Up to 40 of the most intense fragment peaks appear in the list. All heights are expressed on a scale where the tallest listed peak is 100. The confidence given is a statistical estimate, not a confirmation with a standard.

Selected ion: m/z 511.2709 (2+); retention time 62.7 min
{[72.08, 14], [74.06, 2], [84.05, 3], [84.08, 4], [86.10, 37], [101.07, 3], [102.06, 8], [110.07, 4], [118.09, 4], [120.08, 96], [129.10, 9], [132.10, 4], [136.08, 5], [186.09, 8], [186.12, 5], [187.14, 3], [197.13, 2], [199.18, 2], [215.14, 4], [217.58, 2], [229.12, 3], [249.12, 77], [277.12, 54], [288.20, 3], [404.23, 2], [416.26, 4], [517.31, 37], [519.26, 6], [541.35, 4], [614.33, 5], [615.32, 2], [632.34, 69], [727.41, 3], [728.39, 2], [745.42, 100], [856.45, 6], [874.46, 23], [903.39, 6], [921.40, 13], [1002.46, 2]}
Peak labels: {"y1+ +I": 132.10, "y2+ +R": 288.20, "y3+ +Q": 416.26, "y4+ +T": 517.31, "y5+ +D": 632.34, "y6+ +I": 745.42, "y7+ +E": 874.46, "b2+ +FE": 277.12, "y5-H2O+": 614.33, "y5-NH3+": 615.32, "y6-H2O+": 727.41, "y6-NH3+": 728.39, "y7-H2O+": 856.45, "a2+": 249.12, "ID internal": 229.12, "immonium T": 74.06, "immonium E-H2O": 84.05, "immonium L/I": 86.10, "immonium Q": 101.07, "immonium E": 102.06, "immonium F": 120.08}
Candidates:
1) FEIDTQRI (very high, 99%)
Chemical formula: C45H72N12O15
Bond coverage: 7 of 7
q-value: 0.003
Source protein: Rho-related GTP-binding protein RhoE (RND3, P61587)
Location: 64-71
Species: Homo sapiens

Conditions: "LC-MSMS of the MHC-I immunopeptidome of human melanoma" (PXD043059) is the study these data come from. Derived from Homo sapiens. Sample conditions: extract: MHC class I immunoprecipitated peptides. Take into account that no protease digestion was applied to these peptides. Spectra were acquired on orbitrap.